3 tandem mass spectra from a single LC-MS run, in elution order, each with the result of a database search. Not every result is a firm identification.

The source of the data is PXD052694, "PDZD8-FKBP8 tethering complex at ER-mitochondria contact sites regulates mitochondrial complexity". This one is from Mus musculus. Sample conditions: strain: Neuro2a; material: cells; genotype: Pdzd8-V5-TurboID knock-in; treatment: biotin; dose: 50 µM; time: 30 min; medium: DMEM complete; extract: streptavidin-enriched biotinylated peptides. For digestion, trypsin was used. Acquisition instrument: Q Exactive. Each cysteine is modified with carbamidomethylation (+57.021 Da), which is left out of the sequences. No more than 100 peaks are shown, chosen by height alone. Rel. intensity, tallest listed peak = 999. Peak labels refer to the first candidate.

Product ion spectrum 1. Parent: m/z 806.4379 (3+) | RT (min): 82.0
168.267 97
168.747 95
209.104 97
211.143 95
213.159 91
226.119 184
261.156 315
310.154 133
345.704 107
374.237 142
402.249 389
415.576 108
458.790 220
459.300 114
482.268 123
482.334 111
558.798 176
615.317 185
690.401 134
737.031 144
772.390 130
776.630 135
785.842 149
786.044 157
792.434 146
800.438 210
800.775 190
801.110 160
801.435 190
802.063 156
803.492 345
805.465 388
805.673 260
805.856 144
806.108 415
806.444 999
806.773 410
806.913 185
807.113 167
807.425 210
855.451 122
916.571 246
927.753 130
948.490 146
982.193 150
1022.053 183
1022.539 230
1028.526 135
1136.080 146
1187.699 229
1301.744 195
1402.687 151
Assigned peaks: -
Top candidate: no peptide assigned

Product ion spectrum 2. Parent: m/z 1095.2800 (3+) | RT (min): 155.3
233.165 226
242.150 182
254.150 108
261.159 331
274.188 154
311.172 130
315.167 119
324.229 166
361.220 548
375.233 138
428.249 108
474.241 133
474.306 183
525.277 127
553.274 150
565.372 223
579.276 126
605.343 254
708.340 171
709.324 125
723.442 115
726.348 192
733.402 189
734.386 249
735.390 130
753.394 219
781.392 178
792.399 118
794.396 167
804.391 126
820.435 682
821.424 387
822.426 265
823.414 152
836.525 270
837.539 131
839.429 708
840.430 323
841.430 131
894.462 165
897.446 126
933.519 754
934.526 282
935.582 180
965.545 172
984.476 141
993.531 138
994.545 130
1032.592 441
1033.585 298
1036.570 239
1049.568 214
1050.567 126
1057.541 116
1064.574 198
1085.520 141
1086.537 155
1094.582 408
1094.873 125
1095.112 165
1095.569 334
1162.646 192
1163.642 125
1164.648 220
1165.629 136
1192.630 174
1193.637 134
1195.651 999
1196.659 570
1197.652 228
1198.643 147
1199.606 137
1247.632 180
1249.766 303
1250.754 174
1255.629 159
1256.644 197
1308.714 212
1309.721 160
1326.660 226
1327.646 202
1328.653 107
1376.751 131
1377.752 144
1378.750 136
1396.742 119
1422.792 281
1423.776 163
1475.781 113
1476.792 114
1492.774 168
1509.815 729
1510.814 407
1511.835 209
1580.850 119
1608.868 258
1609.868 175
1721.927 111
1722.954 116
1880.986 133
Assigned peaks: y2 +VR at 274.188, y3 +S at 361.220, y4 +L at 474.306, y5 +M at 605.343, y6 +Q at 733.402, y7 +S at 820.435, y8 +I at 933.519, y9 +V at 1032.592, y10 +Y at 1195.651, y11 +L at 1308.714, y12 +N at 1422.792, y13 +S at 1509.815, y14 +V at 1608.868, b2 +LF at 261.159, b4 +YT at 525.277, b6 +SN at 726.348, b7 +I at 839.429, b9 +PI at 1049.568, b10 +I at 1162.646, y13-NH3 at 1492.774, b6-H2O at 708.340, b6-NH3 at 709.324, b7-H2O at 821.424, a2 at 233.165, internal LQ at 242.150, internal SNI at 315.167, internal IPI at 324.229, internal VISQ at 428.249, internal PIILQ at 565.372, b7-H2O M+1 at 822.426, b7 M+1 at 840.430, b7 M+2 at 841.430, y8 M+1 at 934.526, b9 M+1 at 1050.567, b10 M+1 at 1163.642, y10 M+1 at 1196.659, y10 M+2 at 1197.652, y11 M+1 at 1309.721, y13 M+1 at 1510.814, y14 M+1 at 1609.868
Top candidate: LFYTSNIPIILQSALVSNLYVISQMLSVR picked at isotope +1, 98%
Elemental formula: C152H248N36O42S | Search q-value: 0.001

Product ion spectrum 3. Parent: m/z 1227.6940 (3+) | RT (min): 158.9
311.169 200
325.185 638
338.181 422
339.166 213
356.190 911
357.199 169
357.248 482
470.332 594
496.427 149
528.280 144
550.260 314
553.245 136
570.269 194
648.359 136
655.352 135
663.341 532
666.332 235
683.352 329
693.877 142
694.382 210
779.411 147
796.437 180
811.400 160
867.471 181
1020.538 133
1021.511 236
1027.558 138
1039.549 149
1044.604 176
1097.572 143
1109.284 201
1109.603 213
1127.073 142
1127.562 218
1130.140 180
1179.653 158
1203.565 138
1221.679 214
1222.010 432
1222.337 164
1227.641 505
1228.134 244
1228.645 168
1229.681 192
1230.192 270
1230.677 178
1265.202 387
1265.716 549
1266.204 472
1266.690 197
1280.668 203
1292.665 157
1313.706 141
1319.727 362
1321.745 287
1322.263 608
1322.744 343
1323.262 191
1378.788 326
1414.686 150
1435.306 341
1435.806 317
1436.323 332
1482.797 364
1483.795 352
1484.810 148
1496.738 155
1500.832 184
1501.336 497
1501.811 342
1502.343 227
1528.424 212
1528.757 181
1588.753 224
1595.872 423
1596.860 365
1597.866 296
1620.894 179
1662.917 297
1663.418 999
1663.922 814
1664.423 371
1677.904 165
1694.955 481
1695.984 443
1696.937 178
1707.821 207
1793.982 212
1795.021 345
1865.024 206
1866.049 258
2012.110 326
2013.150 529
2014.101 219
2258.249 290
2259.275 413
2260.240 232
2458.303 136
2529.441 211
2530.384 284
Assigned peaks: y3 +PIK at 357.248, y4 +L at 470.332, y9 at 1044.604, y11 +FQ at 1319.727, y12 +Y at 1482.797, y13 +I at 1595.872, y14 +V at 1694.955, y15 +V at 1793.982, y16 +A at 1865.024, y17 +F at 2012.110, y19 +FV at 2258.249, y21(2+) +TV at 1229.681, y22 +A at 2529.441, y22(2+) at 1265.202, y23(2+) +I at 1321.745, y25(2+) +NL at 1435.306, y26(2+) +M at 1500.832, y29(2+) +PNL at 1662.917, b3 +QNL at 356.190, b7 at 811.400, y14-NH3 at 1677.904, b3-H2O at 338.181, b3-NH3 at 339.166, b5-NH3 at 550.260, b6-NH3 at 663.341, b9-H2O at 1020.538, b9-NH3 at 1021.511, parent-NH3(3+) at 1221.679, internal NLP at 325.185, internal PNLMNL at 683.352, parent-NH3(3+) M+1 at 1222.010, parent-NH3(3+) M+2 at 1222.337, y21(2+) M+1 at 1230.192, y25(2+) M+1 at 1435.806, y12 M+1 at 1483.795, y12 M+2 at 1484.810, y26(2+) M+1 at 1501.336, y29(2+) M+1 at 1663.418, y29(2+) M+2 at 1663.922, y29(2+) M+3 at 1664.423
Top candidate: QNLPNLMNLIATVFVFAVVIYFQGFRVDLPIK picked at isotope +1, 90%
Elemental formula: C177H275N41O42S | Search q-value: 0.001